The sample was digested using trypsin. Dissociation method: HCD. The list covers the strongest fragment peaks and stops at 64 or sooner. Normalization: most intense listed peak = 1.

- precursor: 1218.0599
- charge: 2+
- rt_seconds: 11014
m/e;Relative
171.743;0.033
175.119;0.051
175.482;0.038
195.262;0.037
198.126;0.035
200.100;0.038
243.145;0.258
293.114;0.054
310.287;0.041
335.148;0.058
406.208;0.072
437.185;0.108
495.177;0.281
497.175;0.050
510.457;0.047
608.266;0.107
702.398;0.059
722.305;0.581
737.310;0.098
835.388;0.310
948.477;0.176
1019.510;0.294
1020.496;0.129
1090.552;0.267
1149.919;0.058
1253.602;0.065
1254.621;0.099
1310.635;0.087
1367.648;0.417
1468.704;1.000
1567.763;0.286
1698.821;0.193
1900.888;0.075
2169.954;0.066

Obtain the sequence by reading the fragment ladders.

The precursor's neutral mass is 2434.105 Da, given m/z 1218.0599 and charge 2+.

y-ion ladder, read starting at the C-terminus, from H2O plus a proton (19.018):
y1 175.119: +156.101 = R
y2 335.148: +160.029 = C(+57.02)
y3 495.177: +160.029 = C(+57.02)
y4 608.266: +113.089 = L/I
y5 722.305: +114.039 = N
y6 835.388: +113.083 = L/I
y7 948.477: +113.089 = L/I
y8 1019.510: +71.033 = A
y9 1090.552: +71.042 = A
y10 1253.602: +163.050 = Y
y11 1310.635: +57.033 = G
y12 1367.648: +57.013 = G
y13 1468.704: +101.056 = T
y14 1567.763: +99.059 = V
y15 1698.821: +131.058 = M
y17 1900.888: +202.067 = a gap that fits A + M, or D + S (order open)
Gap from the last y ion to MH+: 534.22 = an unread stretch

b ions in order from the N-terminus, measured from a proton (1.007):
b2 243.145: +242.138 = a gap that fits E + L/I, or K + N (order open)
b3 406.208: +163.063 = Y
b ion 737.310: +331.102 = an unread stretch

b 406.208 plus y 1900.888 differs from the neutral mass plus two protons by 129.02 = E

These singly charged ions give only part of the sequence: [gap 242.138]YE[gap 202.067]MVTGGYAALLNLC(+57.02)C(+57.02)R. I and L are not distinguished.

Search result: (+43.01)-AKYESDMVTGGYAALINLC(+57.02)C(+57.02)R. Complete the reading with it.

(+43.01)-AK accounts for the 242.138 gap (calc. 242.138).
SD accounts for the 202.067 gap (calc. 202.059).
The peptide's calculated mass is 2434.108 Da.

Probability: 98%
Annotated peaks: 175.119 -> y1; 243.145 -> b2; 293.114 -> int YE; 335.148 -> y2; 406.208 -> b3; 495.177 -> y3; 608.266 -> y4; 722.305 -> y5; 737.310 -> b6; 835.388 -> y6; 948.477 -> y7; 1019.510 -> y8; 1090.552 -> y9; 1253.602 -> y10; 1310.635 -> y11; 1367.648 -> y12; 1468.704 -> y13; 1567.763 -> y14; 1698.821 -> y15; 1900.888 -> y17